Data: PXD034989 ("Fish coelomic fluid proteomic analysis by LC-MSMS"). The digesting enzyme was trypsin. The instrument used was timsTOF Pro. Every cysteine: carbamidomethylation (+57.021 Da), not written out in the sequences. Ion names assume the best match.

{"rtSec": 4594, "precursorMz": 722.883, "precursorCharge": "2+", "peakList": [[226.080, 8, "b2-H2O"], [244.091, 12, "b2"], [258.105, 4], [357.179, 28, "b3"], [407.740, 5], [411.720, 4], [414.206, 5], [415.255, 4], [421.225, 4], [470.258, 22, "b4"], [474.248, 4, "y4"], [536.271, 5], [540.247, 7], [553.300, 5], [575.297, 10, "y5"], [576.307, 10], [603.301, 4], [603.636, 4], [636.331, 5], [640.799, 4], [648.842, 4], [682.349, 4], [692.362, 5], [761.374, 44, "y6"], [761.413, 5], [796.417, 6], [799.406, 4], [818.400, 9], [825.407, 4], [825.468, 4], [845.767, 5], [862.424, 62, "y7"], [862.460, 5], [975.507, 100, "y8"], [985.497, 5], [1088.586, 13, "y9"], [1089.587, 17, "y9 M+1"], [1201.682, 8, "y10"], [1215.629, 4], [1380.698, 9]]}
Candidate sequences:
- NELIITWTPMAR (0.99)
PTMs: none
Elemental formula: C65H105N17O18S
Calculated mass: 1443.7544 Da
Bonds covered: 7 of 11
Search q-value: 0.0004
Measured neutral mass: 1443.751 Da